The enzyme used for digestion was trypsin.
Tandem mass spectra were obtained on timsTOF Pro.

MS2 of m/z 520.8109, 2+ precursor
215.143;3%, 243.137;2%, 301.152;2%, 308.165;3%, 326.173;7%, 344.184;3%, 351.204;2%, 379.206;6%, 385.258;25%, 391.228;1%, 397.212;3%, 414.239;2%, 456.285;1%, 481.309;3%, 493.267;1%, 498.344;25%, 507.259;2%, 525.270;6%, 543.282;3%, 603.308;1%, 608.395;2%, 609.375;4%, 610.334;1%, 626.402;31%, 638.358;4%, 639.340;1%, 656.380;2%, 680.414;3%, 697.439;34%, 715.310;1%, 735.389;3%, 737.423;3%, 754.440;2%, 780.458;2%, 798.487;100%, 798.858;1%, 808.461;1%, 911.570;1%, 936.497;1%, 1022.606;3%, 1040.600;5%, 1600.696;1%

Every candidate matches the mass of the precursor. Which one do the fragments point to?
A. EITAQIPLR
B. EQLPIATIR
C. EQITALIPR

Choose A, EITAQIPLR.

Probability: 0.99
Ions assigned:
215.143 → a2
243.137 → b2
301.152 → int. TAQ
326.173 → b3-18
344.184 → b3
385.258 → y3
397.212 → b4-18
414.239 → int. ITAQ
456.285 → y8(2+)
498.344 → y4
525.270 → b5-18
543.282 → b5
609.375 → y5-17
626.402 → y5
638.358 → b6-18
639.340 → b6-17
680.414 → y6-17
697.439 → y6
798.487 → y7
911.570 → y8